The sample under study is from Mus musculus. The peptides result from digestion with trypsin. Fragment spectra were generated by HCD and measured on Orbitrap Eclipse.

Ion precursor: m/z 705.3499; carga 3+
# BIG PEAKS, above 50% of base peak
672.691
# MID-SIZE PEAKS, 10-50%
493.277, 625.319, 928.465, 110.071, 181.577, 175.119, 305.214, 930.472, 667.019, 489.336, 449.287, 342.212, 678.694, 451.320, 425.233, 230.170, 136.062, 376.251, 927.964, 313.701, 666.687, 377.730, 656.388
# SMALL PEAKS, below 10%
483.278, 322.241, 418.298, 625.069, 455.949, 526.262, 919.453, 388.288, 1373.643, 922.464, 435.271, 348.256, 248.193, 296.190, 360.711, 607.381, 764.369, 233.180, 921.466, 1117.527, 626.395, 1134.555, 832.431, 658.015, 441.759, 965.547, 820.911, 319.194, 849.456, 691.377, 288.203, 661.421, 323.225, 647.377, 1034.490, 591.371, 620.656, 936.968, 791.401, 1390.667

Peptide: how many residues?
Number of residues: 15.

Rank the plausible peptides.
(+304.21)-ALHGAQT(+79.97)SDEERFLR (98%)

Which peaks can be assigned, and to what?
Imm-H 110.071
y1 175.119
y2 288.203
y4++ 296.190
tag ion 305.214
b3++ 313.701
b4++ 342.212
a1 348.256
y5++ 360.711
b1 376.251
b5++ 377.730
y6++ 425.233
y3 435.271
b6++ 441.759
b7-H3PO4++ 483.278
b2 489.336
y8++ 526.262
y4 591.371
b3 626.395
precursor-H3PO4+++ 672.691
y13-H3PO4++ 764.369
b12-H3PO4++ 791.401
y14-H3PO4++ 820.911
y6-NH3 832.431
y6 849.456
b7-H3PO4 965.547
y8-NH3 1034.490
y9-H3PO4 1134.555
y12-H3PO4 1390.667

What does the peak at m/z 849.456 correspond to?
m/z 849.456 is identified as y6, representing the last 6 residues (EERFLR), charge 1+.

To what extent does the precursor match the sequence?
The theoretical value, m/z 705.3499, yields a relative error of 0.0 ppm.